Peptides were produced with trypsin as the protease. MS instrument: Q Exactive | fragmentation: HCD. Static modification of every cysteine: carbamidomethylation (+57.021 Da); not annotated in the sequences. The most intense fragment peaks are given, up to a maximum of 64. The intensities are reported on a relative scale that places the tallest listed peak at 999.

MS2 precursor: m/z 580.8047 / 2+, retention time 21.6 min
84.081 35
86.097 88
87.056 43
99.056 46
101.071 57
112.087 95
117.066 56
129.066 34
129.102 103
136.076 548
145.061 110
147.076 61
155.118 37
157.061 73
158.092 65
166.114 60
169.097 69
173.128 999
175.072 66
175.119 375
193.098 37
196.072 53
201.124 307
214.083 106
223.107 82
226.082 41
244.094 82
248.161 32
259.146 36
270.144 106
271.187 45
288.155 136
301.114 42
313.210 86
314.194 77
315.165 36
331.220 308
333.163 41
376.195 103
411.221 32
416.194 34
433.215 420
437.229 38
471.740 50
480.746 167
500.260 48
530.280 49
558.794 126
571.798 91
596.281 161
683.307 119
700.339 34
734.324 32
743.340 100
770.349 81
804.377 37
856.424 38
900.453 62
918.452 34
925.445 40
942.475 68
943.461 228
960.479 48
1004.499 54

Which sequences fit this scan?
{"TVSLNEADRR": 0.99}

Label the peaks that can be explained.
173.128 a2 | 175.119 y1 | 331.220 y2 | 201.124 b2 | 943.461 y8-NH3 | 480.746 y8++ | 288.155 b3 | 270.144 b3-H2O | 743.340 y6-NH3 | 112.087 R-NH3 immonium | 571.798 precursor-H2O++ | 86.097 L/I immonium | 313.210 y2-H2O | 244.094 internal-NE | 314.194 y2-NH3 | 942.475 y8-H2O | 158.092 y1-NH3 | 471.740 y8-H2O++ | 530.280 y9++ | 500.260 y4-NH3 | 960.479 y8 | 87.056 N immonium | 226.082 internal-NE-H2O | 437.229 y7++ | 856.424 y7-NH3 | 315.165 internal-SLN

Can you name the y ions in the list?
y1, y2, y7, y8 and y9.

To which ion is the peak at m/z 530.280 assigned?
Peak at m/z 530.280, assigned y9++: the last 9 residues (VSLNEADRR), charge 2+.